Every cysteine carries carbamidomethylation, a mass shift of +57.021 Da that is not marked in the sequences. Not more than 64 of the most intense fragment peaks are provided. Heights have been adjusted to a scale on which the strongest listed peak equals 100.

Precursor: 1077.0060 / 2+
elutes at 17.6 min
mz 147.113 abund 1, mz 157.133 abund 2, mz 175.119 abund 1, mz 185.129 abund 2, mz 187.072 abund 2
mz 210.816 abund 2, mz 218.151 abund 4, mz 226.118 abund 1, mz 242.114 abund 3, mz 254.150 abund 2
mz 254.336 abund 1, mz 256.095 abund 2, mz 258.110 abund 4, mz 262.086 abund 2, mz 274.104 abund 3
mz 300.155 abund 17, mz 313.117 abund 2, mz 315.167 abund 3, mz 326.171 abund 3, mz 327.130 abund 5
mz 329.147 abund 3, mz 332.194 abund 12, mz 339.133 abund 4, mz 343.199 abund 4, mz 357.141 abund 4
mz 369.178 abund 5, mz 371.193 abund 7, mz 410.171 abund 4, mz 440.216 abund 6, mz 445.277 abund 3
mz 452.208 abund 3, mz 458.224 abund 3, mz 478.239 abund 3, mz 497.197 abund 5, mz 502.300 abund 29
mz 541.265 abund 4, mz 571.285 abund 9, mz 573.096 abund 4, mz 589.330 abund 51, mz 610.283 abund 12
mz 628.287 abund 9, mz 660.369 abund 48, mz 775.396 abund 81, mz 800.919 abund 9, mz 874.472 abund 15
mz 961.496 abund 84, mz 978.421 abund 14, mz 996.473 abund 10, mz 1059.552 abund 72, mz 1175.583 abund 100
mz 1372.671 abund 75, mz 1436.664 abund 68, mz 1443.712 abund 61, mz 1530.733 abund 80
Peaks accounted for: 147.113 y1 | 157.133 a2 | 185.129 b2 | 187.072 AD internal | 218.151 y2 | 256.095 DAS-H2O internal | 258.110 ADA internal | 262.086 NM[Oxidation] internal | 274.104 DAS internal | 300.155 b3 | 315.167 y3-NH3 | 332.194 y3 | 343.199 a4 | 371.193 b4 | 440.216 b5-H2O | 445.277 y4 | 458.224 b5 | 502.300 y5 | 541.265 b6-H2O | 589.330 y6 | 660.369 y7 | 775.396 y8 | 874.472 y9 | 961.496 y10 | 978.421 b10 | 1175.583 y12 | 1372.671 y14-CH4SO | 1436.664 y14 | 1443.712 y15-CH4SO | 1530.733 y16-CH4SO
Peptide: LADASTSANM[Oxidation]VDSVDASGLNAK, 99%
Formula: C86H145N25O37S; Theoretical neutral mass: 2151.9954 Da; Precursor error: +1.0 ppm; Explained intensity: 82%; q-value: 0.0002; Protein match: Uncharacterized protein (PPAR00522_LOCUS17100, A0A7S0YMV7)

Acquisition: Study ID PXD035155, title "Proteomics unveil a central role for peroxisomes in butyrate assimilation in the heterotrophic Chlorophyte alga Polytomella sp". organism=Polytomella sp. SAG 198.80. Sample details: strain: SAG 198.80; material: cells; medium: HBP medium with butyrate (1 gC/L); time: exponential growth phase. Peptides were generated by digestion with trypsin. MS instrument: Q Exactive HF.